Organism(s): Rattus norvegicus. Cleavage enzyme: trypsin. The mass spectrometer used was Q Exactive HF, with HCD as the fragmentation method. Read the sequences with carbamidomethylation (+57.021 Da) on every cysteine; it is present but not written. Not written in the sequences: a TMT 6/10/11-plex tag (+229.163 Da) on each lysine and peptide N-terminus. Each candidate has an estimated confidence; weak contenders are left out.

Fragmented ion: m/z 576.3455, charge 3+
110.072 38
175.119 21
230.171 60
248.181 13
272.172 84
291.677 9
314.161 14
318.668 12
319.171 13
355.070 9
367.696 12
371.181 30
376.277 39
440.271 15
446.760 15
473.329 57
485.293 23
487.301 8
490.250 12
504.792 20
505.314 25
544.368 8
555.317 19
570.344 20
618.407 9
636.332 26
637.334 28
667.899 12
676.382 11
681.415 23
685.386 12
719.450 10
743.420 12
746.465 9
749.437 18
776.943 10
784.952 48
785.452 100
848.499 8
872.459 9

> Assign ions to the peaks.
tag ion at 230.171 | y2 at 473.329 | y1 at 376.277 | b3 at 485.293 | b5 at 681.415 | precursor-H2O 3+ at 570.344 | y5 at 746.465 | y3 at 544.368

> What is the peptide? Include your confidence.
SPAPVQTATTAPK [0.90] or YKEETIEK [0.05]
More than one peptide fits the precursor and some of the fragments.

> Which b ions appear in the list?
b3 and b5.

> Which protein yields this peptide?
Eukaryotic translation initiation factor 4 gamma, 3 (Eif4g3, A0A8I6A378), residues 680 to 692; number of other genes with the same peptide: 1.

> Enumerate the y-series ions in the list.
y1, y2, y3 and y5.